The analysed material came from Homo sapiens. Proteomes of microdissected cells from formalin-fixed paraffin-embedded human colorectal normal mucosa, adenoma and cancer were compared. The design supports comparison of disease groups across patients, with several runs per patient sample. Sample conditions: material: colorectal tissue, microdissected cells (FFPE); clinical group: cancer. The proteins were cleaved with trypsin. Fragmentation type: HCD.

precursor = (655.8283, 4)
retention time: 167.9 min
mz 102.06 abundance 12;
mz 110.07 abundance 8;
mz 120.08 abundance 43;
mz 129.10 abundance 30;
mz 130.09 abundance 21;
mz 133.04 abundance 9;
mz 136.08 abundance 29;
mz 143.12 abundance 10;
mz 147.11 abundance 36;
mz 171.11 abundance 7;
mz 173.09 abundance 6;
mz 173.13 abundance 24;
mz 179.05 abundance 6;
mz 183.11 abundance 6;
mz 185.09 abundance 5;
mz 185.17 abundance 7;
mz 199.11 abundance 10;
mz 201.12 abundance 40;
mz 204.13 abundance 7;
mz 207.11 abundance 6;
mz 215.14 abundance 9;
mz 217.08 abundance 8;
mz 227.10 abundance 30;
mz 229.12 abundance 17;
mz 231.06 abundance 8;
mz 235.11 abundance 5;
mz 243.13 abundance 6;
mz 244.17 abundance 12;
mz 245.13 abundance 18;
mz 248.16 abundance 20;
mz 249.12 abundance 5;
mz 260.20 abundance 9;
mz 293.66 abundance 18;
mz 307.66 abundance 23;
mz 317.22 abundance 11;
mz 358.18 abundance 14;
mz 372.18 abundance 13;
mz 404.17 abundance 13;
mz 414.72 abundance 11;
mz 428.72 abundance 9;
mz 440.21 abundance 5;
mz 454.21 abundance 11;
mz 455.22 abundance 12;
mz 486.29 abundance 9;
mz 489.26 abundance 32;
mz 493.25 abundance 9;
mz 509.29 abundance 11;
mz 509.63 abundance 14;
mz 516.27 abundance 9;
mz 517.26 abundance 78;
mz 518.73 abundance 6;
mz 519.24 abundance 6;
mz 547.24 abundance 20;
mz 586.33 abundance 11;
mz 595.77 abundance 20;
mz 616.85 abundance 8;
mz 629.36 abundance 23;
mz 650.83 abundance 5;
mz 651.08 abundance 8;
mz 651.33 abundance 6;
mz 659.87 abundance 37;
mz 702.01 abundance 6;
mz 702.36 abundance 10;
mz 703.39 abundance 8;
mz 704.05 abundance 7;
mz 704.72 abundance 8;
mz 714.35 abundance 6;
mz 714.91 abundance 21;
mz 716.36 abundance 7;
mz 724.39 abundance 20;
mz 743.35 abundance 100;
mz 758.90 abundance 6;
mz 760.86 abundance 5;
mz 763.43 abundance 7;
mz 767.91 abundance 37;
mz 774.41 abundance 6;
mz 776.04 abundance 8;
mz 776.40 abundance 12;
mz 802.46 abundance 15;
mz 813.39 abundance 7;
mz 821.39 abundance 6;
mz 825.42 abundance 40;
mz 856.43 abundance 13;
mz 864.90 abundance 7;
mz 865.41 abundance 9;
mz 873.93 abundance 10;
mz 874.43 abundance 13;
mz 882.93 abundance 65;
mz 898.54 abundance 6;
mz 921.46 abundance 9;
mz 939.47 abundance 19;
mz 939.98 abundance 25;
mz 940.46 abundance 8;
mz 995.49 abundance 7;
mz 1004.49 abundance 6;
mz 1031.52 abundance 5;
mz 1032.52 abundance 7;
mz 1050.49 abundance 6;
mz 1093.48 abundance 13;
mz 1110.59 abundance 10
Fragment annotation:
m/z 147.11: y1 +K
m/z 248.16: y2 +T
m/z 629.36: y7
m/z 898.54: y9 +RI
m/z 586.33: y11^2 +C[Carbamidomethyl]I
m/z 659.87: y12^2 +F
m/z 724.39: y13^2 +E
m/z 767.91: y14^2 +S
m/z 825.42: y15^2 +D
m/z 882.93: y16^2 +D
m/z 939.47: y17^2 +I
m/z 702.01: y19^3 +PE
m/z 404.17: b3 +SRC[Carbamidomethyl]
m/z 517.26: b4 +I
m/z 307.66: b5^2 +P
m/z 743.35: b6 +E
m/z 372.18: b6^2
m/z 856.43: b7 +I
m/z 428.72: b7^2
m/z 129.10: y1-H2O
m/z 130.09: y1-NH3
m/z 201.12: y4-NH3^2
m/z 758.90: y14-H2O^2
m/z 873.93: y16-H2O^2
m/z 874.43: y16-NH3^2
m/z 995.49: y18-NH3^2
m/z 489.26: a4
m/z 143.12: internal GI-CO
m/z 171.11: internal GI
m/z 199.11: internal PE-CO
m/z 215.14: internal IT
m/z 217.08: internal SE
m/z 227.10: internal PE
m/z 229.12: internal ID
m/z 231.06: internal DD
m/z 243.13: internal EI
m/z 455.22: internal PEID
m/z 102.06: immonium E
m/z 120.08: immonium F
m/z 133.04: immonium C(cam)
m/z 939.98: y17^2 13C
Candidate sequences:
  SRC[Carbamidomethyl]IPEIDDSEFC[Carbamidomethyl]IRIPGGGITK - 0.99
Chemical formula: C111H182N32O37S2 | Calculated mass: 2619.2785 Da | Error: +2.1 ppm | Intensity explained: 62% | Source protein: Proteasome assembly chaperone 2 (PSMG2, Q969U7) | Protein's organism: Homo sapiens | Observed mass: 2619.284 Da | Residues the ladder does not order: S1-C3, C13-I14, R15-I16, P17-I21